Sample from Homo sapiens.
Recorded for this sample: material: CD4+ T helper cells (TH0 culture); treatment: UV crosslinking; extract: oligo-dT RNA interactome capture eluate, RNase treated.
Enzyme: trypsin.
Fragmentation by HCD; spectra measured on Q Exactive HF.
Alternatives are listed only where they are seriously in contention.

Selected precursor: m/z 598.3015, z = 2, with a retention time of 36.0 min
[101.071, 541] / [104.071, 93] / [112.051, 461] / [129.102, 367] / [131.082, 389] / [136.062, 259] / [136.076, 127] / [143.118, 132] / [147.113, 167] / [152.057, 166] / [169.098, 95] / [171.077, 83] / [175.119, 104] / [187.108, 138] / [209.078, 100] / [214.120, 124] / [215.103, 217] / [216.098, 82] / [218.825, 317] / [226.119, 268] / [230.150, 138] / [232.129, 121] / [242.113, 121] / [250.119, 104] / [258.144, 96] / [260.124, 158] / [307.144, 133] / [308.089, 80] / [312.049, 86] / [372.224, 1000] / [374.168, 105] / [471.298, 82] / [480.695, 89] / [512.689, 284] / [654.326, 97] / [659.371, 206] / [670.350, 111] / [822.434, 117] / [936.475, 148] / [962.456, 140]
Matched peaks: 147.113 y1 +K | 372.224 y3 +PQ | 471.298 y4 +V | 659.371 y6 +ST | 822.434 y7 +Y | 936.475 y8 +N | 260.124 b2 +(+57.02)-TT | 374.168 b3 +N | 129.102 y1-H2O | 258.144 y2-NH3 | 242.113 b2-H2O | 131.082 a1 | 232.129 a2 | 101.071 Imm-Q | 136.076 Imm-Y
Hits:
1. (+57.02)-TTNYSTVPQK (0.70)
2. none of these (0.30)
Measured neutral mass: 1194.588 Da